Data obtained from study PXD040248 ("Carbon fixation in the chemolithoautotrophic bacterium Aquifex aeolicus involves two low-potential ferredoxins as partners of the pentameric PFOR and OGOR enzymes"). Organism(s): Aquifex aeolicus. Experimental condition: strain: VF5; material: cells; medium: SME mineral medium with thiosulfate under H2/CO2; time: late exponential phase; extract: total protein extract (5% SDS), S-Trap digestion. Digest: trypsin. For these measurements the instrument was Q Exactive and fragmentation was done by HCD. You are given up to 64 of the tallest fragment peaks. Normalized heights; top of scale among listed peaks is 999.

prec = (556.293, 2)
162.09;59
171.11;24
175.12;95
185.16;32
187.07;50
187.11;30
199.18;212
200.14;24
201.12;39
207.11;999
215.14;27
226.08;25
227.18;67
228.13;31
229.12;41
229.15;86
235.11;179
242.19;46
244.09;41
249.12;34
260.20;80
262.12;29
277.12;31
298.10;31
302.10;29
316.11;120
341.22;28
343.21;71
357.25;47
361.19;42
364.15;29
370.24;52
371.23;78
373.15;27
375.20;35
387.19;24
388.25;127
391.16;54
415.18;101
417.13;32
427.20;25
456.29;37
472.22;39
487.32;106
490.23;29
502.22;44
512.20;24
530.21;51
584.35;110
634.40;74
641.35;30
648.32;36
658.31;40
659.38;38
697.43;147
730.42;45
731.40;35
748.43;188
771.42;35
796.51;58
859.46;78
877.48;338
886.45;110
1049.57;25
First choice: SFENFVQLK
Confidence: 0.99
Elemental formula: C52H78N12O15; Monoisotopic mass: 1110.5710 Da; Bonds covered: 6 of 8; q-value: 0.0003; Protein's organism: Aquifex aeolicus; Specificity: one end was not made by the enzyme; Stretches of unproven order: S1-F2, L8-K9
Fragment annotation: 207.11 a(2), 877.48 y(7), 748.43 y(6), 235.11 b(2), 388.25 y(3), 487.32 y(4), 260.20 y(2), 371.23 y(3)-17, 859.46 y(7)-18, 634.40 y(5), 391.16 int FEN, 370.24 y(3)-18, 242.19 y(2)-18, 361.19 int NFV, 244.09 int EN, 375.20 int FVQ, 249.12 int FE-28, 228.13 int VQ, 277.12 int FE, 364.15 b(3), 490.23 int ENFV, 262.12 int NF, 341.22 int VQL, 373.15 int FEN-18, 226.08 int EN-18, 200.14 int VQ-28